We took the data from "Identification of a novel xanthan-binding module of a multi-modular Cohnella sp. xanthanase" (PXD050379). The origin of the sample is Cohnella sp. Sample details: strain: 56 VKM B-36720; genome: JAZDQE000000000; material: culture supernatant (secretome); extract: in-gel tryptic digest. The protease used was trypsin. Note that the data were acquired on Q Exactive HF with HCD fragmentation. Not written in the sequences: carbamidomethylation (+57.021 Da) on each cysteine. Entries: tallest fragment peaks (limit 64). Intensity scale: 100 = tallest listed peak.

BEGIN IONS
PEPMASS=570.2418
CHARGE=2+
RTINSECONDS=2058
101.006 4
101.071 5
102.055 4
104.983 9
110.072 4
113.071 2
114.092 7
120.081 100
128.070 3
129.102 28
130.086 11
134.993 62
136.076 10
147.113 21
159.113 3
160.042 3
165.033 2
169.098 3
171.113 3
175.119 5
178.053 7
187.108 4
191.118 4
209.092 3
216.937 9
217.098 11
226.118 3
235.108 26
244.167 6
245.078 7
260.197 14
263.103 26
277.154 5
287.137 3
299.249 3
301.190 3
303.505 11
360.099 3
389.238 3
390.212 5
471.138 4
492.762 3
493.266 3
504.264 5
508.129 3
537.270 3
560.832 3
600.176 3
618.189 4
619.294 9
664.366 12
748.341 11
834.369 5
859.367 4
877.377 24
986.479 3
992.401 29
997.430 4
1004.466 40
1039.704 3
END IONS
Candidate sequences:
  FDEEDDEIK (0.99)
Modified residues: none
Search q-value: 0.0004
Source protein: UPF0473 protein KB449_17315 (KB449_17315, A0ABT6TIU1)
Protein positions: 63-71
Residues whose order the peaks leave open: none
Fragment ions: 102.055 E immonium, 120.081 F immonium, 129.102 y1-H2O, 130.086 y1-NH3, 147.113 y1, 235.108 a2, 245.078 int. DE, 260.197 y2, 263.103 b2, 389.238 y3, 504.264 y4, 619.294 y5, 748.341 y6, 859.367 y7-H2O, 877.377 y7, 992.401 y8